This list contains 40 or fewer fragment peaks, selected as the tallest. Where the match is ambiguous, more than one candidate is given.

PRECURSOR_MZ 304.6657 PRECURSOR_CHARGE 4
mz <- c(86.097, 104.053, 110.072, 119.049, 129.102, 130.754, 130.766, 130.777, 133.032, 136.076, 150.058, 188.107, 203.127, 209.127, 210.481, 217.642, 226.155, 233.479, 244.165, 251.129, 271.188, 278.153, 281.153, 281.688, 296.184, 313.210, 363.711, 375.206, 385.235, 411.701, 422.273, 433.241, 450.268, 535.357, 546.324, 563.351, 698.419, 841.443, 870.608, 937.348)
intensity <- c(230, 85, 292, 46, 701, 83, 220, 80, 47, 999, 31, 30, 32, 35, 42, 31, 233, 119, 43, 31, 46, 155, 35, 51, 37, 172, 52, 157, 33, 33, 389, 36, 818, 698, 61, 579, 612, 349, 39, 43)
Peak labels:
150.06  y1 +M
278.15  y2 +K
375.21  y3 +P
188.11  y3^2
313.21  b2 +RR
450.27  b3 +H
563.35  b4 +L
363.71  b5^2 +Y
841.44  b6 +D
281.15  b6^3
296.18  b2-NH3
433.24  b3-NH3
546.32  b4-NH3
422.27  a3
535.36  a4
226.16  int(PK)
86.10  imm(L/I)
104.05  imm(M)
110.07  imm(H)
136.08  imm(Y)
Sequence: RRHLYDPKM [firm]
PTMs: none
Molecular formula: C53H86N18O13S
Precursor error: -0.5 ppm
Intensity explained: 70%
Source protein: Calponin-3 (CNN3, Q15417)
Location: 185-193
Species: Homo sapiens
Precursor neutral mass: 1214.634 Da
Order taken from the database: none

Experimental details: This one is from Homo sapiens. Sample conditions: material: ovarian tumor tissue; clinical group: high-grade serous ovarian carcinoma; extract: MHC class I immunoprecipitated peptides (W6/32). No protease step here; the peptides were measured undigested. Instrument = Q Exactive HF.